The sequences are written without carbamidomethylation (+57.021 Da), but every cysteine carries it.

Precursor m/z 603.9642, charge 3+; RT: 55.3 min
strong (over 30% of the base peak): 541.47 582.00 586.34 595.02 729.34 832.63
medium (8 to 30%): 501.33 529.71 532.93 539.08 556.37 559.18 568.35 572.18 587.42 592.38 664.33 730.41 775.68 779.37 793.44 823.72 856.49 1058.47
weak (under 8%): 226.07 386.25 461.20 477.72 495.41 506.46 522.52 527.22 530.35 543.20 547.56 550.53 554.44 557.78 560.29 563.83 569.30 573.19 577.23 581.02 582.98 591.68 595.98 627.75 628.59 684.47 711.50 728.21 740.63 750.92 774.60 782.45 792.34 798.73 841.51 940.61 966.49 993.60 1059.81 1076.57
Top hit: IHSDFEPQGDQPQAIK (confidence 0.99)
PTMs: none
Chemical formula: C79H120N22O27
Calculated mass: 1808.8693 Da
Precursor mass error: +0.8 ppm
Matched intensity: 33%
Bonds covered: 7 of 15
Protein: UvrABC system protein B (uvrB, P67424)
Location: 11-26
Observed mass: 1808.871 Da
Residues whose order the peaks leave open: I1-E6, P7-Q8, P12-A14
Assignments: 477.72 = b8++, 506.46 = b9++, 541.47 = y10++, 556.37 = y5, 563.83 = b10++, 627.75 = b11++, 684.47 = y6, 729.34 = b6, 730.41 = b6 iso1, 775.68 = b14++, 782.45 = y7-NH3, 832.63 = b15++, 856.49 = y8

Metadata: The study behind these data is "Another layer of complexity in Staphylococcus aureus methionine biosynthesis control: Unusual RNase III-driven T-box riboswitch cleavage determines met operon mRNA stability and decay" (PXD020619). Species: Staphylococcus aureus subsp. aureus str. Newman. Enzymatic digestion was performed using trypsin. Frag. method: CID. Fragment masses are of low resolution, good to about 0.5 m/z.